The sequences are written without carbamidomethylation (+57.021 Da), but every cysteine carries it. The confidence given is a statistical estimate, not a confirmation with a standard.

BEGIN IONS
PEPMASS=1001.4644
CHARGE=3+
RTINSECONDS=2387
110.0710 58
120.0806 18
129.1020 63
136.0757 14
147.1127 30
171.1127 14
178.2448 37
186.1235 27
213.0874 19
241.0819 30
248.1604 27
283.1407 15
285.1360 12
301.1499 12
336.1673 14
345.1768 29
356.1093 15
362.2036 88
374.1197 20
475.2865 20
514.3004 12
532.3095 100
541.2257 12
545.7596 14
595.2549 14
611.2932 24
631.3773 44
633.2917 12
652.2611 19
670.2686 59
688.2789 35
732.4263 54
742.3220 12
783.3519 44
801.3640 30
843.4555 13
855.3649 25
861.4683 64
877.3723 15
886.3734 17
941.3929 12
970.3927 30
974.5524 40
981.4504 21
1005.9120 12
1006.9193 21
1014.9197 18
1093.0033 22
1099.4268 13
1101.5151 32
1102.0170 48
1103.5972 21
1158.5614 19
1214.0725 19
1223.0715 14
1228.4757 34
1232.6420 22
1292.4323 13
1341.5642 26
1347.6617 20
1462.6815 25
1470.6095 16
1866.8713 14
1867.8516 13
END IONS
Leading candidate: (ac)-TDDGKEIPTHFQEDDEEIETVGINTK, strong, 90%
Modifications: acetylation on the N-terminus
Mass error: +1.2 ppm
Intensity explained: 77%
Cleavages seen: 17 of 25
Observed mass: 3001.371 Da
Residues whose order the peaks leave open: T1-D3, G4-E6, P8-H10, F11-E13
Annotation: {"immonium H": 110.07, "immonium F": 120.08, "y1-H2O": 129.10, "y1": 147.11, "int GI": 171.11, "int GK": 186.12, "b2-H2O": 241.08, "y2": 248.16, "int HF": 285.14, "int DGK": 301.15, "int PTH": 336.17, "y3-NH3": 345.18, "b3-H2O": 356.11, "y3": 362.20, "b3": 374.12, "y4": 475.29, "y5-H2O": 514.30, "y5": 532.31, "b5-H2O": 541.23, "int PTHFQ": 611.29, "y6": 631.38, "b11-H2O++": 633.29, "b6-H2O": 670.27, "b6": 688.28, "y7": 732.43, "b7-H2O": 783.35, "b7": 801.36, "y8-H2O": 843.46, "y8": 861.47, "b16-H2O++": 941.39, "y9": 974.55, "b9-H2O": 981.45, "b17-H2O++": 1005.91, "b17++": 1014.92, "y19-NH3++": 1093.00, "y19++": 1101.52, "y19++ M+1": 1102.02, "y10": 1103.60, "y21-NH3++": 1214.07, "y11": 1232.64, "y12": 1347.66, "y13": 1462.68, "y16": 1866.87}

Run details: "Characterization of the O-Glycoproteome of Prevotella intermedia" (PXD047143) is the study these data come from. The sample is from Prevotella intermedia ATCC 25611 = DSM 20706. Recorded for this sample: strain: ATCC 25611. Proteolytic enzyme: trypsin. Instrument for these spectra: Orbitrap Fusion Lumos.